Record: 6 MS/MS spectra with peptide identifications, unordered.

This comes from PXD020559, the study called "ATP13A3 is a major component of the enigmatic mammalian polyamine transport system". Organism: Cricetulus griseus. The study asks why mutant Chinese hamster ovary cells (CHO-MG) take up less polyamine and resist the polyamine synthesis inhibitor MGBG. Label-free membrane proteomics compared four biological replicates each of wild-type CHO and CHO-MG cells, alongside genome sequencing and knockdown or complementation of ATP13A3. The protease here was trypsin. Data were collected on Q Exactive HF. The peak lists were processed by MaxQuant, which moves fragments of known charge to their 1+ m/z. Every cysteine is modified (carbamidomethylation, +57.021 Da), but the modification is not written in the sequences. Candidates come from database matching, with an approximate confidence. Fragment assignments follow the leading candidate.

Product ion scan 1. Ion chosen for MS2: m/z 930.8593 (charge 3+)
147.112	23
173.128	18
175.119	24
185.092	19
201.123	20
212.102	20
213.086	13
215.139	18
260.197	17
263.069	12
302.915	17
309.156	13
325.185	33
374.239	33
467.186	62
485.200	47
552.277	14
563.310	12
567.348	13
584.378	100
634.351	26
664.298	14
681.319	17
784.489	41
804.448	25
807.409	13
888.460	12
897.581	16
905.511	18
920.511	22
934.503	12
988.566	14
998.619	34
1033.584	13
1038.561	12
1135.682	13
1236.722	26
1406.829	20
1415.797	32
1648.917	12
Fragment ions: y(1)+ (147.11), y(2)+ (260.20), y(3)+ (374.24), y(5)+ (584.38), y(7)+ (784.49), y(8)+ (897.58), y(9)+ (998.62), y(10)+ (1135.68), y(11)+ (1236.72), y(13)+ (1406.83), y(18)++ (988.57), y(5)-NH3+ (567.35), b(2)-H2O+ (212.10), b(2)-NH3+ (213.09), b(5)-NH3+ (485.20), b(17)-NH3++ (888.46), b(20)-H2O++ (1038.56), int TV-CO (173.13), int TV (201.12), int TL (215.14), int PIN (325.19)
Candidate: QTGNTLTVLDVLEGLTHTISLPINLK
Probability: 90%
Could also be: -

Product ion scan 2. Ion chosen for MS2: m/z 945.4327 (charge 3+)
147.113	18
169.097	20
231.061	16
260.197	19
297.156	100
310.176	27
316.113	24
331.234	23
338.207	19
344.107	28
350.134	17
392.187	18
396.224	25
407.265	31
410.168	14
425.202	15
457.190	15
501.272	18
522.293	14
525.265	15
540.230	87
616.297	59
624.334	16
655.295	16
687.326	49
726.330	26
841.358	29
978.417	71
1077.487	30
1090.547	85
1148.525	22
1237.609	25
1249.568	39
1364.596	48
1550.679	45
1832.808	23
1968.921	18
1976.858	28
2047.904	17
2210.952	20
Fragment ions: y(1)+ (147.11), y(2)+ (310.18), y(5)+ (655.30), y(6)+ (726.33), y(7)+ (841.36), y(8)+ (978.42), y(9)+ (1077.49), y(10)+ (1148.53), y(11)+ (1249.57), y(12)+ (1364.60), y(13)+ (1550.68), y(16)+ (1832.81), y(18)+ (1976.86), y(19)+ (2047.90), y(20)+ (2210.95), b(5)+ (525.27), b(6)+ (624.33), int PAQ (297.16), int PAQV (396.22)
Candidate: LDPAQVYASGPNAWDTAVHDASEEYK
Probability: 99%
Could also be: -

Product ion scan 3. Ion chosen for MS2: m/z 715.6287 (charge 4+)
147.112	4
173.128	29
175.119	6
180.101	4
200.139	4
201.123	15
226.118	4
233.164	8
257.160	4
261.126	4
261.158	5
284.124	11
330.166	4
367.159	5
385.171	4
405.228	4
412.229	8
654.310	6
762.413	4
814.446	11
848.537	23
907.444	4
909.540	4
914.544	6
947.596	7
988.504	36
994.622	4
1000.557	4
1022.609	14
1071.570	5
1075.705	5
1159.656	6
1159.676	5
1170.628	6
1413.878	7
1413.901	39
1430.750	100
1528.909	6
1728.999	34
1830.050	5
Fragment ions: y(1)+ (147.11), y(3)+ (412.23), y(7)+ (848.54), y(8)+ (947.60), y(9)+ (1075.71), y(13)+ (1413.90), y(14)+ (1528.91), y(16)+ (1729.00), y(17)++ (914.54), b(2)+ (201.12), b(3)+ (330.17), y(2)-H2O+ (257.16), a(2)+ (173.13), int PAG (226.12), int PGE (284.12), int PGET (385.17)
Candidate: SLESCPGETAVAEDPAGLKVPLLLHQK
Probability: 90%
Could also be: -

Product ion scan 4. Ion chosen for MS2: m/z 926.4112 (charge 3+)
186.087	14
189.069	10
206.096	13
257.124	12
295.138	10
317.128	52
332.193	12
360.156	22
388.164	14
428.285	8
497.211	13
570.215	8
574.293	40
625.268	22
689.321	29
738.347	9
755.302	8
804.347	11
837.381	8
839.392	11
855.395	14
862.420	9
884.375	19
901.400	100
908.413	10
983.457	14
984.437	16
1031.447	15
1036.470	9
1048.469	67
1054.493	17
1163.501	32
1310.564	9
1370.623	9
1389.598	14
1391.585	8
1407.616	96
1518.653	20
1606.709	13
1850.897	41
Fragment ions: y(3)+ (332.19), y(5)+ (574.29), y(6)+ (689.32), y(7)+ (804.35), y(8)+ (901.40), y(9)+ (1048.47), y(10)+ (1163.50), y(11)+ (1310.56), y(12)+ (1407.62), y(14)+ (1606.71), b(2)+ (189.07), b(3)+ (317.13), b(4)+ (388.16), b(14)+ (1370.62), y(8)-NH3+ (884.38), y(9)-NH3+ (1031.45), y(12)-H2O+ (1389.60), y(13)-NH3+ (1518.65), int GQ (186.09), int GQA (257.12), int PFD (360.16), int PDDNQ (570.22)
Candidate: MGQAGSTISNSHAQPFDFPDDNQNAK
Probability: 99%
Could also be: -

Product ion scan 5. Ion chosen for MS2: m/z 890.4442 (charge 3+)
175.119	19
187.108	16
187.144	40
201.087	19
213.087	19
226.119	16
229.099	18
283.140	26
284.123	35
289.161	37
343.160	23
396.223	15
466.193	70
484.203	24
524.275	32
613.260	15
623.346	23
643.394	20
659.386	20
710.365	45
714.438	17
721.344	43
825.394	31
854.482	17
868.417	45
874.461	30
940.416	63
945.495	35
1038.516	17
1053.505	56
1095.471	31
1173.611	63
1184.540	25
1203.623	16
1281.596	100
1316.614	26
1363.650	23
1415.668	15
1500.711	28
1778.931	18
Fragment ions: y(1)+ (175.12), y(6)+ (659.39), y(11)+ (1203.62), y(12)+ (1363.65), y(13)+ (1500.71), b(3)+ (343.16), a(2)+ (187.11)
Candidate: DVQLLQEMVIHCMNEGIALTQAR
Probability: 90%
Could also be: -
Probable co-eluting peptide: TLPPVHLVACALDPMLDDSVMFAR/3 at m/z 890.11, with y(6)+ (710.37), y(7)+ (825.39), y(8)+ (940.42), y(9)+ (1053.51), y(10)+ (1184.54), y(11)+ (1281.60)

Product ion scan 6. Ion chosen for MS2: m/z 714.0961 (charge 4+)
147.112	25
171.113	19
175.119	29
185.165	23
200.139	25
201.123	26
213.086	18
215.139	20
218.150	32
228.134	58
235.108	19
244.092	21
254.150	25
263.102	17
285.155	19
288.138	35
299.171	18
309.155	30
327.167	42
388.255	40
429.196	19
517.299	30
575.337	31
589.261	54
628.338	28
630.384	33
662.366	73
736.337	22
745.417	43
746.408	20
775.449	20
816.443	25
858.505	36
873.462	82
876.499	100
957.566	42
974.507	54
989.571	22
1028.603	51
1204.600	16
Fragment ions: y(1)+ (147.11), y(2)+ (218.15), y(4)+ (388.26), y(5)+ (517.30), y(6)+ (630.38), y(7)+ (745.42), y(8)+ (816.44), y(9)+ (873.46), y(10)+ (974.51), y(12)+ (1204.60), b(2)+ (263.10), b(5)+ (589.26), b(6)+ (736.34), y(2)-H2O+ (200.14), y(2)-NH3+ (201.12), a(2)+ (235.11), int GAD (244.09), int VQG (285.16), int QGL (299.17), int PTQ-H2O (309.16), int PTQ (327.17), int ADLE (429.20)
Candidate: FDPTQFQDCIVQGLTETGADLEAVAK
Probability: 99%
Could also be: -